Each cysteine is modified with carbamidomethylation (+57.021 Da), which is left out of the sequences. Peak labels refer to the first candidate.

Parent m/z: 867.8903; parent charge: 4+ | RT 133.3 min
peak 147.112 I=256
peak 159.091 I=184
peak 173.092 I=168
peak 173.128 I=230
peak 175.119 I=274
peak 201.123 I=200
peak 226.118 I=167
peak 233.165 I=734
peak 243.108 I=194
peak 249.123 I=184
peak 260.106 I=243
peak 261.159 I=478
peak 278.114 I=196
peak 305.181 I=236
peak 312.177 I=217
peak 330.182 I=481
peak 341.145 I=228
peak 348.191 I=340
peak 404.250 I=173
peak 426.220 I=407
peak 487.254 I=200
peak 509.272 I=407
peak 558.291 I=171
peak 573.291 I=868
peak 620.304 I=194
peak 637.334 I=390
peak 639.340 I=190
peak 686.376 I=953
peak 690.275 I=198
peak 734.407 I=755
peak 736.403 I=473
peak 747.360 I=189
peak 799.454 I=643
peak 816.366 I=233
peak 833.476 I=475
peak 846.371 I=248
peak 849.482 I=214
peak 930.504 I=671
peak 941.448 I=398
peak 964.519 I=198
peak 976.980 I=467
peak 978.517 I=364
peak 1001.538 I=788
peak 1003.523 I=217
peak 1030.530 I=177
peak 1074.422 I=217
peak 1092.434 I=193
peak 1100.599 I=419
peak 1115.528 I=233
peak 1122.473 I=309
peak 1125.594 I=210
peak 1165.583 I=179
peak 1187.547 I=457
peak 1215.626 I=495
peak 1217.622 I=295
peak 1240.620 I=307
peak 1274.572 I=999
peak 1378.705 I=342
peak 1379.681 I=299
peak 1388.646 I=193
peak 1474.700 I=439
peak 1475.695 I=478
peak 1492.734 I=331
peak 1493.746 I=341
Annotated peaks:
175.12 y(1) +R
312.18 y(2) +H
426.22 y(3) +N
573.29 y(4) +F
686.38 y(5) +L
799.45 y(6) +L
930.50 y(7) +M
1001.54 y(8) +A
1100.60 y(9) +V
1215.63 y(10) +D
1378.71 y(11) +Y
1492.73 y(12) +N
941.45 y(15)++ +FNQ
976.98 y(16)++ +A
1115.53 y(19)++ +GGY
260.11 b(3) +AGM
1092.43 b(13)
1474.70 y(12)-H2O
1475.70 y(12)-NH3
1074.42 b(13)-H2O
173.09 internal AT
233.17 internal LF-CO
243.11 internal NQ
261.16 internal LF
278.11 internal NY
1493.75 y(12) isotope
Top candidate: AGMATGEDAGSSGFGGYAFNQNYDVAMLLFNHR
Probability: 0.99
PTMs: none
Elemental formula: C151H218N42O49S2
Theoretical neutral mass: 3467.5299 Da
Intensity explained: 50%
Backbone bonds with an ion: 17 of 32
Source protein: Alginate export domain-containing protein (Bd3348, Q6MI29)
Protein positions: 315-347
Protein's organism: Bdellovibrio bacteriovorus

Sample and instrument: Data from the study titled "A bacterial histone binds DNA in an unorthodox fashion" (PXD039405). Digestion was done with trypsin. Dissociation method: HCD.